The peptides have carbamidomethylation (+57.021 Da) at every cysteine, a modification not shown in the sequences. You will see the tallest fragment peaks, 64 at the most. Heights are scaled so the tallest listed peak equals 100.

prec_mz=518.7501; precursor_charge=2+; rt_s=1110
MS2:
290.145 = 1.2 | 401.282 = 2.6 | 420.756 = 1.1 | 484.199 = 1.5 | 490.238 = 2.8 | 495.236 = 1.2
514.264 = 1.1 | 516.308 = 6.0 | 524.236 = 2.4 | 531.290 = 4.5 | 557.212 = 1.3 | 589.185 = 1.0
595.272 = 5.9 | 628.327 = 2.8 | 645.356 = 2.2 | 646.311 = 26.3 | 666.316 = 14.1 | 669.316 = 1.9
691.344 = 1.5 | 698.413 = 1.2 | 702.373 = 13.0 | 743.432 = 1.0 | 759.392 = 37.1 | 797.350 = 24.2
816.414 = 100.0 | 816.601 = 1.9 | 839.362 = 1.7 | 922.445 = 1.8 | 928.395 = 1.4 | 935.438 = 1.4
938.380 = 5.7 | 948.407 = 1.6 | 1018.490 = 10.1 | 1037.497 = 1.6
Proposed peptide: GYGGGEDILR [0.99]
Calculated mass: 1035.4985 Da | Mass error: -12.4 ppm | Explained intensity: 58% | Bonds covered: 7 of 9 | Neutral mass: 1035.486 Da
Fragment assignments: 401.282 y3; 490.238 y9++; 516.308 y4; 628.327 y5-NH3; 645.356 y5; 702.373 y6; 759.392 y7; 816.414 y8

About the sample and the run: The material is from Periconia digitata. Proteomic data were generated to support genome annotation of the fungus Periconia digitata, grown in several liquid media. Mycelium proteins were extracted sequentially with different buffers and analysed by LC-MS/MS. Sample details: strain: Y3 (CNCM I-4278); material: mycelium. The digestion used trypsin. For these measurements the instrument was timsTOF Pro.